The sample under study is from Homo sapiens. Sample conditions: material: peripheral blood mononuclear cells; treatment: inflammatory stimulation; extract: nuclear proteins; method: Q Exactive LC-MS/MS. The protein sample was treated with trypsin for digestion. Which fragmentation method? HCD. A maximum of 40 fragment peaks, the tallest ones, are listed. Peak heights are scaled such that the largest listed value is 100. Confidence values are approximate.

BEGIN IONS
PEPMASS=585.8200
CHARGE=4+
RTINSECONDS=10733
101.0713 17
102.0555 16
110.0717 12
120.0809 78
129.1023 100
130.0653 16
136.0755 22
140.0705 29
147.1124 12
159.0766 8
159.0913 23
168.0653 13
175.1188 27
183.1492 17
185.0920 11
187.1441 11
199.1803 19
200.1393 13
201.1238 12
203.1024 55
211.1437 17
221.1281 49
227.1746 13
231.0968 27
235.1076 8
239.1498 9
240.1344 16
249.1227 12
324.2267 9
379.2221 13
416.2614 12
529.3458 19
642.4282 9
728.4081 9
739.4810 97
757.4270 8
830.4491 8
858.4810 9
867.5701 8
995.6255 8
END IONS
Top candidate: TETFFKEFWEQKPLLIQR - 90%
Modified residues: none
Calculated mass: 2339.2314 Da
Error: +8.3 ppm
Share of listed intensity explained: 61%
Protein's organism: Homo sapiens
Order taken from the database: T1-E2, T3-E10, I16-Q17
Assigned peaks:
* 175.1188 = y1
* 416.2614 = y3
* 529.3458 = y4
* 642.4282 = y5
* 739.4810 = y6
* 867.5701 = y7
* 995.6255 = y8
* 231.0968 = b2
* 203.1024 = a2
* 183.1492 = PL-CO internal
* 199.1803 = LL-CO internal
* 211.1437 = PL internal
* 221.1281 = TF-CO internal
* 227.1746 = LL internal
* 249.1227 = TF internal
* 324.2267 = PLL internal
* 101.0713 = immonium Q
* 102.0555 = immonium E
* 120.0809 = immonium F
* 159.0913 = immonium W